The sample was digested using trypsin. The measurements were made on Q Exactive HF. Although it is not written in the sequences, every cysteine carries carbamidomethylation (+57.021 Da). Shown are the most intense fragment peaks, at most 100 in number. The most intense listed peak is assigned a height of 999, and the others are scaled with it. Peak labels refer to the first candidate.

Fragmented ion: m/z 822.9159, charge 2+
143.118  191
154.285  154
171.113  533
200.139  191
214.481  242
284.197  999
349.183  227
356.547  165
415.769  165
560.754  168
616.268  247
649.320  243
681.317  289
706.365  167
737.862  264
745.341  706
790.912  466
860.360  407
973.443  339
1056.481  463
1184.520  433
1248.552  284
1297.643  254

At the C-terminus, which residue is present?
It is arginine (R).

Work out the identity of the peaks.
349.18 y3, 745.34 y6, 860.36 y7, 973.44 y8, 560.75 y9(2+), 1248.55 y10, 681.32 y11(2+), 737.86 y12(2+), 171.11 b2, 284.20 b3, 616.27 y10-NH3(2+), 649.32 y11-CH4SO(2+), 143.12 a2, 790.91 p-CH4SO(2+)

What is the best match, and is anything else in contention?
#1 GILIQM[Oxidation]LDHCVSSR (confident)

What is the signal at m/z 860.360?
m/z 860.360 is assigned as y7, that is, the last 7 residues (DHCVSSR), charge 1+.

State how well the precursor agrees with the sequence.
m/z calculated: 822.9135. Resulting error: +3.0 ppm.